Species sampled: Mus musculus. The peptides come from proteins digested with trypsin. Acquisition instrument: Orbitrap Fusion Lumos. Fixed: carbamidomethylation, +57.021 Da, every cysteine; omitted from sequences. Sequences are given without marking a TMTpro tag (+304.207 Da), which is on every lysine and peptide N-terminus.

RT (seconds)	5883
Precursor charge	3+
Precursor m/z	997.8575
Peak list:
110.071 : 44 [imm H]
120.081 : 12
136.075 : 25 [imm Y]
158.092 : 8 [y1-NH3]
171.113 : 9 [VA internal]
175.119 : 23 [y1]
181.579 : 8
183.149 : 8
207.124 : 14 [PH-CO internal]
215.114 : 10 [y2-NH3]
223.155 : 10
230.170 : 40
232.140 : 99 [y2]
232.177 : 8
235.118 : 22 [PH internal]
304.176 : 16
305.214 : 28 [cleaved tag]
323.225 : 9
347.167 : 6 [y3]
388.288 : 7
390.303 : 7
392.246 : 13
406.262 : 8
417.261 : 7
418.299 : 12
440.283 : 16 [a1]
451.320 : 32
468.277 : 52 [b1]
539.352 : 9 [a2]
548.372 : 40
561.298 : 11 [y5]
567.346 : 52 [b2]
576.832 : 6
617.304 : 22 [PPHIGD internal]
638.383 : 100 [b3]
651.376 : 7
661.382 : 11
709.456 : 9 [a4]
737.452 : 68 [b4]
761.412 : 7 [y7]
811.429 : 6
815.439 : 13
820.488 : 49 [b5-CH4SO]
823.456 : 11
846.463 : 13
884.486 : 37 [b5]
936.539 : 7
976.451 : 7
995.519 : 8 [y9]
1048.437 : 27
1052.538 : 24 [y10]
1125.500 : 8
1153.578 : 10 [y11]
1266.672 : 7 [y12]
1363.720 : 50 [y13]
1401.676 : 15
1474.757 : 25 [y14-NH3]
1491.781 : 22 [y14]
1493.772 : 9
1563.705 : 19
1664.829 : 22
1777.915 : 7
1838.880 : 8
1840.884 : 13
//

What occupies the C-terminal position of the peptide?
It is arginine (R).

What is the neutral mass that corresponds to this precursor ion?
Computed: 2990.551 Da. Method: (m/z − 1.00728) × 3.

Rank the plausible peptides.
YVAVM(+15.99)PPHIGDQPLTGAYTVTLDGR
Confidence in the match: 0.99
Lower-ranked matches: none

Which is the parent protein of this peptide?
Flavin reductase (NADPH) (Blvrb, Q923D2), residues 146 to 170.

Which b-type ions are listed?
b1, b2, b3, b4 and b5.

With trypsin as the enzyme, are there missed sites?
Zero missed sites.

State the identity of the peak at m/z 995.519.
m/z 995.519 corresponds to y9, i.e. the last 9 residues (AYTVTLDGR), charge 1+.